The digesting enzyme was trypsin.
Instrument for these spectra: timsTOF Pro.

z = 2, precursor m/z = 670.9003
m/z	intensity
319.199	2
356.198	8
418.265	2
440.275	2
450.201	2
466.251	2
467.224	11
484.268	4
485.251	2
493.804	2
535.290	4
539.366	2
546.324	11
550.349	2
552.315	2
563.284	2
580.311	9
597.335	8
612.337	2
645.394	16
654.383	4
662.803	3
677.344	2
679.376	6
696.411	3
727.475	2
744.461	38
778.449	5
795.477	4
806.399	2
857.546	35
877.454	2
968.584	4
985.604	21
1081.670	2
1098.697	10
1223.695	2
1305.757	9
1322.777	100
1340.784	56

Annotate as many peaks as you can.
319.20 = y3; 418.27 = y4; 546.32 = y5; 645.39 = y6; 744.46 = y7; 857.55 = y8; 985.60 = y9; 1098.70 = y10; 356.20 = b3; 597.34 = b5; 696.41 = b6; 795.48 = b7; 968.58 = y9-NH3; 1081.67 = y10-NH3; 467.22 = b4-NH3; 580.31 = b5-NH3; 679.38 = b6-NH3; 778.45 = b7-NH3; 1340.78 = p

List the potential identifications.
QNLQIVVQVATK (confidence 99%)

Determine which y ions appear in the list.
y3, y4, y5, y6, y7, y8, y9 and y10.

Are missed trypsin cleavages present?
None.

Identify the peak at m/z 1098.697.
m/z 1098.697 represents y10, namely the last 10 residues (LQIVVQVATK), charge 1+.